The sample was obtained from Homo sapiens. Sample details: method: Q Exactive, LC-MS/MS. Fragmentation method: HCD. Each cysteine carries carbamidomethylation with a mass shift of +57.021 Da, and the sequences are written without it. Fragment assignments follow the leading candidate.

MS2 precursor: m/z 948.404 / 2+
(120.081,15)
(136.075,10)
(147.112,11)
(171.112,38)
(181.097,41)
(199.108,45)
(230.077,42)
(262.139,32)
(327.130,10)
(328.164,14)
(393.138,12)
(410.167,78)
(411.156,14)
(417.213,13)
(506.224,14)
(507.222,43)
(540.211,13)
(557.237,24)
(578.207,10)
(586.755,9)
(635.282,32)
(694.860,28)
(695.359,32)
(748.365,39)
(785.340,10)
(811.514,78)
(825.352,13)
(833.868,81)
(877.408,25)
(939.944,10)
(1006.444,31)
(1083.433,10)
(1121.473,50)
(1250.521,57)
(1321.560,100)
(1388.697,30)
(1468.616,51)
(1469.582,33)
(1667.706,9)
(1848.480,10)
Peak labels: 147.11 -> y1; 262.14 -> y2; 507.22 -> y4; 635.28 -> y5; 748.37 -> y6; 877.41 -> y7; 1006.44 -> y8; 1121.47 -> y9; 1250.52 -> y10; 1321.56 -> y11; 1468.62 -> y12; 785.34 -> y13^2; 833.87 -> y14^2; 230.08 -> b2; 327.13 -> b3; 825.35 -> y14-17^2; 410.17 -> b4-18; 557.24 -> b5-18; 171.11 -> int. PT-28; 181.10 -> int. PT-18; 199.11 -> int. PT; 417.21 -> int. PTFA; 120.08 -> immonium F
Candidates, best first:
1. DNPTFAEDEELQNMDK (confidence 99%)
Modifications: none
Protein: Pre-mRNA-processing factor 40 homolog A (PRPF40A, O75400)
Organism: Homo sapiens
Neutral mass: 1894.793 Da
Residues the ladder does not order: D1-N2, N13-M14